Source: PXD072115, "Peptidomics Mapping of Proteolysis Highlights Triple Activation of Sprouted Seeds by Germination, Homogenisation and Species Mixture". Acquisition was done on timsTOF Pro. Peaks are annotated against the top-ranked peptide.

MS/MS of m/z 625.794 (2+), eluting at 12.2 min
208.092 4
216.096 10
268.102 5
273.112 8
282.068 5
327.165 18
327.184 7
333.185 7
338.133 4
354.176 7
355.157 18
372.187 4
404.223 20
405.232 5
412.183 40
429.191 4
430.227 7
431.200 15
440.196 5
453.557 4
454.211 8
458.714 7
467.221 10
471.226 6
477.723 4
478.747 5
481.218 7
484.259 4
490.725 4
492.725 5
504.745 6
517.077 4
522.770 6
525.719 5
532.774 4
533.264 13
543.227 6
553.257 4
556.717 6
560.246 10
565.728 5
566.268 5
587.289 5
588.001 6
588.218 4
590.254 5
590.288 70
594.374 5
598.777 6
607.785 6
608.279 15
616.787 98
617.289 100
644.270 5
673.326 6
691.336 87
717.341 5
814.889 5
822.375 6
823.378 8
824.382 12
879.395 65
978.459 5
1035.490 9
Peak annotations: precursor-NH3++ at 617.29 | precursor-H2O++ at 616.79 | y_7 at 691.34 | y_6 at 590.29 | y_9 at 879.40 | b_5-NH3 at 412.18 | y_4 at 404.22 | b_4-NH3 at 355.16 | y_9-H2O++ at 431.20 | y_5 at 533.26 | b_2 at 216.10 | b_6 at 560.25 | y_11 at 1035.49 | y_3 at 333.19 | b_4-H2O at 354.18 | y_10-NH3++ at 481.22 | y_8 at 822.38 | y_7-H2O at 673.33 | b_6-NH3 at 543.23 | y_10 at 978.46 | b_12++ at 566.27 | b_7-NH3 at 644.27 | y_9++ at 440.20 | b_4 at 372.19 | y_12-NH3++ at 553.26
Top candidate: QSGVGMTGEAGRT, probability 0.99
Chemical formula: C48H83N17O20S | Monoisotopic mass: 1249.5721 Da | Matched intensity: 72% | Bond coverage: 10 of 12 | Source protein: Dehydrin DHN3 (DHN, A0A1S2Z0P8) | Position in protein: 34-46 | Precursor neutral mass: 1249.573 Da | Cleavage: one end was not made by the enzyme | Order not shown by the fragments: Q1-S2, G11-R12